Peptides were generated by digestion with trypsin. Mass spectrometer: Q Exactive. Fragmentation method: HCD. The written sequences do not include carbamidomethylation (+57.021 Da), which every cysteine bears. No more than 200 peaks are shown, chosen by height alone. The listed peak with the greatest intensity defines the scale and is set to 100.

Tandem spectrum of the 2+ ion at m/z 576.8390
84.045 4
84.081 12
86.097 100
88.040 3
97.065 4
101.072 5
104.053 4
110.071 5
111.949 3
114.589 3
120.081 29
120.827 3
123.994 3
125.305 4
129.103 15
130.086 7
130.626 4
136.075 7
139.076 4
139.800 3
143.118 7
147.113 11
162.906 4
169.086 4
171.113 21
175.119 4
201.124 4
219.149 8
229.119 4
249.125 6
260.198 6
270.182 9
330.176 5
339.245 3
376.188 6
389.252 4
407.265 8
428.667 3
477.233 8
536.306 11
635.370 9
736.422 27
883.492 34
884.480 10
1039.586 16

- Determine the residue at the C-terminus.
  Lysine (K).

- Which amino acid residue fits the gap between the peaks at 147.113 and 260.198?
  The interval measures 113.085 and matches leucine or isoleucine (L/I), residue mass 113.084.

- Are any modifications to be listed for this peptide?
  Modifications to report: none.

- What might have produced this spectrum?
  {"LGVFTVEFIK": "99%"}

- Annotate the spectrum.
  - imm. E-H2O, 84.045
- imm. K-NH3, 84.081
- imm. L/I, 86.097
- imm. F, 120.081
- y1-H2O, 129.103
- y1-NH3, 130.086
- a2, 143.118
- y1, 147.113
- b2, 171.113
- int. TV, 201.124
- int. VE, 229.119
- int. FT, 249.125
- y2, 260.198
- b3, 270.182
- int. VEF, 376.188
- y3-H2O, 389.252
- y3, 407.265
- int. FTVE, 477.233
- y4, 536.306
- y5, 635.370
- y6, 736.422
- y7, 883.492
- y9, 1039.586

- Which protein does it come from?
  Ribonuclease J (rnj, B0MDY6, Anaerostipes caccae), residues 239 to 248.